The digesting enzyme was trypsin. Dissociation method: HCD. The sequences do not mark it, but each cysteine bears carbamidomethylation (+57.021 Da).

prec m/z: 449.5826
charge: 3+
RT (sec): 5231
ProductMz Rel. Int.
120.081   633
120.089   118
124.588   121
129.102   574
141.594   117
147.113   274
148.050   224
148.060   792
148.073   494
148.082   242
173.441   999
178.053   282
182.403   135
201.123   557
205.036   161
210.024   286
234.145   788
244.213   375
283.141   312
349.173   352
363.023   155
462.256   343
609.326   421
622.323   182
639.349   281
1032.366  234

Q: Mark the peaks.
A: 147.113 [y1+ +K]; 234.145 [y2+ +S]; 349.173 [y3+ +D]; 462.256 [y4+ +L]; 609.326 [y5+ +F]; 639.349 [b6+]; 129.102 [y1-H2O+]; 622.323 [b6-NH3+]; 201.123 [a2+]; 283.141 [internal-PAN]; 120.081 [imm(F)]

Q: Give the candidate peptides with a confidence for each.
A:
  DLKPANVFLDSK [99%]

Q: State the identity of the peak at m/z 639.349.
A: The ion at m/z 639.349 is b6+, corresponding to the first 6 residues (DLKPAN), charge 1+.

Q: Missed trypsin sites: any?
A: No site was missed.

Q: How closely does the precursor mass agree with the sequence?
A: Taking 449.5820 as the calculated m/z, the error equals +1.3 ppm.